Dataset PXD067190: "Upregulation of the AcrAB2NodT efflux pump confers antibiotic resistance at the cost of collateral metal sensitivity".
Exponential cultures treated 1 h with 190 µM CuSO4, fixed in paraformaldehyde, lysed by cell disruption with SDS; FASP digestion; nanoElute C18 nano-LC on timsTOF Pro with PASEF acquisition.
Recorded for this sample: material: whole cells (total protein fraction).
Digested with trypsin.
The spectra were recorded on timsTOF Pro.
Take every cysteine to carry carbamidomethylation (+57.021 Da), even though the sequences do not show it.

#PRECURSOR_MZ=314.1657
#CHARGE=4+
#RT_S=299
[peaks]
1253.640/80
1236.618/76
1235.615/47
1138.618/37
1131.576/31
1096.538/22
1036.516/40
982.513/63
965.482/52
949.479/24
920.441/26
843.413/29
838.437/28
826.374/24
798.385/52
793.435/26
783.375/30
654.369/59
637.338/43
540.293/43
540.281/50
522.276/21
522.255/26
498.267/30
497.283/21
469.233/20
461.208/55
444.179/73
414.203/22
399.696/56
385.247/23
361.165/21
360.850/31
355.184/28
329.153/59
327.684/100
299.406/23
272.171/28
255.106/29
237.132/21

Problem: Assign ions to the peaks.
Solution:
mz,ion
272.171,y2 +PR
654.369,y5 +PER
327.684,y5²⁺
982.513,y8 +GDR
1138.618,y9 +R
329.153,b3 +DRG
444.179,b4 +D
826.374,b7 +RPE
540.281,b9²⁺ +RP
540.293,y4-NH3
637.338,y5-NH3
793.435,y6-NH3
965.482,y8-NH3
255.106,b2-NH3
798.385,a7
1253.640,parent

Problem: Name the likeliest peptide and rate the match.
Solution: DRGDRPERPR
How sure: high, 99%

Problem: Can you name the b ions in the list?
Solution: b3, b4, b7 and b9.

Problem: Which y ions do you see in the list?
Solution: y2, y5, y8 and y9.